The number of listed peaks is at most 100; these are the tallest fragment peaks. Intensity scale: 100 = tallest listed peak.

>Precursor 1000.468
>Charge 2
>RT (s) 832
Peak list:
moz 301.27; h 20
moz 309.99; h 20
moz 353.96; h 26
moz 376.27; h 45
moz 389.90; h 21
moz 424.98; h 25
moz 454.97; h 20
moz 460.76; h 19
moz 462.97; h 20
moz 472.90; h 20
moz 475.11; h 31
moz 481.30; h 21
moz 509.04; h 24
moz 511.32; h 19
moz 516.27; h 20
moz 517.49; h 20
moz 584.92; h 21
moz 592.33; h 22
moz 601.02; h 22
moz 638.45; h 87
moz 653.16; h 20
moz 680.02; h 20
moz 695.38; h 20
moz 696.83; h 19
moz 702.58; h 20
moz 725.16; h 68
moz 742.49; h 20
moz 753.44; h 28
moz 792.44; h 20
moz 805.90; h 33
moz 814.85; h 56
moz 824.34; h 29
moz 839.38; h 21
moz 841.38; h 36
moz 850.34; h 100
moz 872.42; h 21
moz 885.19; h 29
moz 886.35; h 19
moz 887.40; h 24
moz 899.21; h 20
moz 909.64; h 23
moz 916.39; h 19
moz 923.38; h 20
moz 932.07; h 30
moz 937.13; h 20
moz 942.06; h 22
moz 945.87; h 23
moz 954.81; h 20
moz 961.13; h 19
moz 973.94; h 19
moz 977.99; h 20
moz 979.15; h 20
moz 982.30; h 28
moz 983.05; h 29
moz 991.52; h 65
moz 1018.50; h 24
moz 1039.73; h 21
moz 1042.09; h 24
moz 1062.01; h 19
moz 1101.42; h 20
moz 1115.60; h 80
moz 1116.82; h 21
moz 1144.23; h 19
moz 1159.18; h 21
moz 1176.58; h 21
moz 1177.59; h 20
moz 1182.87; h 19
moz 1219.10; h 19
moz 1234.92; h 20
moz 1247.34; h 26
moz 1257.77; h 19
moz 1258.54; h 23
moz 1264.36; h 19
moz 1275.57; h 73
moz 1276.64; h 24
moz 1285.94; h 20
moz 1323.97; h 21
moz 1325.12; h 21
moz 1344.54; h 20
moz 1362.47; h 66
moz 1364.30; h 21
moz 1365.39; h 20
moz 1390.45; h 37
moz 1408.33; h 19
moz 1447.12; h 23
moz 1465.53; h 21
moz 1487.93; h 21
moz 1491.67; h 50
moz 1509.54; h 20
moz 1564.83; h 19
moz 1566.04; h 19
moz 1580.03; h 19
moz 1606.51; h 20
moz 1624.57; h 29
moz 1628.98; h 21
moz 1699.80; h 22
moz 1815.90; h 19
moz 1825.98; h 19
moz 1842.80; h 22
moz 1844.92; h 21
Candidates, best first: {"HYAHTDC(cam)PGHADYVK(tmt)": 0.99}
Calculated monoisotopic mass: 1998.9209 Da
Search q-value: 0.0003
From protein: Elongation factor Tu, mitochondrial (TUFM, P49411)
Protein positions: 124-138
Neutral mass: 1998.921 Da
Marked peaks:
376.27  y1
475.11  y2
753.44  y4
824.34  y5
1018.50  y7
1115.60  y8
1275.57  y9
1390.45  y10
1491.67  y11
814.85  y12^2
1699.80  y13
850.34  y13^2
932.07  y14^2
509.04  b4
725.16  b6
885.19  b7
982.30  b8
1176.58  b10
1247.34  b11
1362.47  b12
1624.57  b14
1258.54  y9-NH3
805.90  y12-H2O^2
841.38  y13-H2O^2
353.96  b3-H2O
592.33  b5-H2O
1344.54  b12-H2O
1606.51  b14-H2O
638.45  y3 or y9^2
991.52  precursor-H2O^2
886.35  b7 iso1
1276.64  y9 iso1

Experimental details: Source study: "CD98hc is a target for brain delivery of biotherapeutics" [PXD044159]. Species: Homo sapiens. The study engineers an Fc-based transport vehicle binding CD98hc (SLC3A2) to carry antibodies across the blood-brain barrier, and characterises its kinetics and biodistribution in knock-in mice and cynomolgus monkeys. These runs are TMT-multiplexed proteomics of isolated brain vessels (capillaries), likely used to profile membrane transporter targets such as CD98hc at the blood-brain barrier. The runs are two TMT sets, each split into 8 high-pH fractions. Proteolysis: trypsin. Setup: Orbitrap Fusion, CID. Low-resolution MS/MS; allow 0.5 m/z on fragment masses.